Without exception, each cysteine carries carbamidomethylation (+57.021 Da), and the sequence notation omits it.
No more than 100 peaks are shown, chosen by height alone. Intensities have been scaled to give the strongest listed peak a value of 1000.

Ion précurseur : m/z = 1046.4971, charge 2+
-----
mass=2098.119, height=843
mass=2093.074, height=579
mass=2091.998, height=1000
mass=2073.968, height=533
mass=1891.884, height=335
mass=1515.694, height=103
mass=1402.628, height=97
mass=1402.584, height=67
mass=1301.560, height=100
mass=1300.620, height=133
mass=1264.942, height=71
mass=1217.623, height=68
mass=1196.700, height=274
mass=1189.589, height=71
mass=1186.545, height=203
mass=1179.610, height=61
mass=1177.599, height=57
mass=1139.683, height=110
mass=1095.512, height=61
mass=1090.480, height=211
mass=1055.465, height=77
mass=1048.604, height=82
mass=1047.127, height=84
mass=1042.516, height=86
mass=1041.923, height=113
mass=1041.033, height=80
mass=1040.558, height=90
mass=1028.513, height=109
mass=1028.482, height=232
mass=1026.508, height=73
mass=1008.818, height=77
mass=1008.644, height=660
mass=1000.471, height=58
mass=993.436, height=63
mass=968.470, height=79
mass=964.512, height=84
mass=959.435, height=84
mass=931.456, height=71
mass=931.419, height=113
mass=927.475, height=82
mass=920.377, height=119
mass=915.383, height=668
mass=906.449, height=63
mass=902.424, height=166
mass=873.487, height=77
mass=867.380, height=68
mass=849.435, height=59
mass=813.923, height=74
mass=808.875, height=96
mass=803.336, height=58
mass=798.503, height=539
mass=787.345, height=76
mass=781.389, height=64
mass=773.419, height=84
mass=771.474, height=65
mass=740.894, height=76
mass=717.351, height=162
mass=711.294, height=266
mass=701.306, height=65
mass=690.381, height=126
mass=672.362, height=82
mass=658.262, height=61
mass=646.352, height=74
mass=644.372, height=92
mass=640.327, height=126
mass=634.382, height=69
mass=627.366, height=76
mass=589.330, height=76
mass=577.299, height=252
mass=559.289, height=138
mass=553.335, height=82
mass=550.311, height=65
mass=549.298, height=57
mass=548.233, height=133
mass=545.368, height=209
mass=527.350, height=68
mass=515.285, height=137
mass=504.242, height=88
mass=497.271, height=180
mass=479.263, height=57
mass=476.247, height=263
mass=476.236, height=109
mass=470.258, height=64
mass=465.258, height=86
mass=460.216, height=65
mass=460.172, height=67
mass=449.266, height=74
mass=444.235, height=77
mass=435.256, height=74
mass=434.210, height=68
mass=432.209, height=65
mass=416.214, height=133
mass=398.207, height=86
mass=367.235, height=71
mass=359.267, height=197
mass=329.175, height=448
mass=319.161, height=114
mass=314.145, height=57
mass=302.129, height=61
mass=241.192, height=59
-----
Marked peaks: {"302.129": "y_3-NH3", "319.161": "y_3", "329.175": "b_3", "476.247": "b_4", "548.233": "y_5", "559.289": "b_5-H2O", "577.299": "b_5", "672.362": "b_6-H2O", "690.381": "b_6", "711.294": "y_6", "773.419": "b_7-H2O", "808.875": "y_15++", "906.449": "b_8", "915.383": "y_8", "1028.482": "y_9", "1177.599": "b_11", "1186.545": "y_11", "1217.623": "b_12-NH3", "1301.560": "y_12", "1402.628": "y_13", "1515.694": "y_14", "1891.884": "y_17", "2091.998": "precursor"}
Match: TVQFTLTDSALGFYDNDGK [very strong, 99%]
Modifications: none | Molecular formula: C93H138N22O33 | Mass error: -0.0 ppm | Cleavages seen: 12 of 18 | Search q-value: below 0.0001 | Source protein: beta-glucosidase (Fjoh_3861, A5FD44) | Location: 714-732 | Neutral mass: 2090.980 Da | Order not shown by the fragments: T1-V2, S9-A10, G12-F13, D15-N16, D17-K19

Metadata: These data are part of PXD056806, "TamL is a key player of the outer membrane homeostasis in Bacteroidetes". Sample source (organism): Flavobacterium johnsoniae. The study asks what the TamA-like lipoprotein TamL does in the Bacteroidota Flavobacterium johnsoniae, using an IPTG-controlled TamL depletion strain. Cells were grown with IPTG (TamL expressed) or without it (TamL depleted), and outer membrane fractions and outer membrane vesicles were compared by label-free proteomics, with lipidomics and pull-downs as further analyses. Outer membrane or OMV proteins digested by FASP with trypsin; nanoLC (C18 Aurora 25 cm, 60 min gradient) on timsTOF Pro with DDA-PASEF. Recorded for this sample: medium: CYE medium. The proteins had been digested by trypsin. Instrument | timsTOF Pro.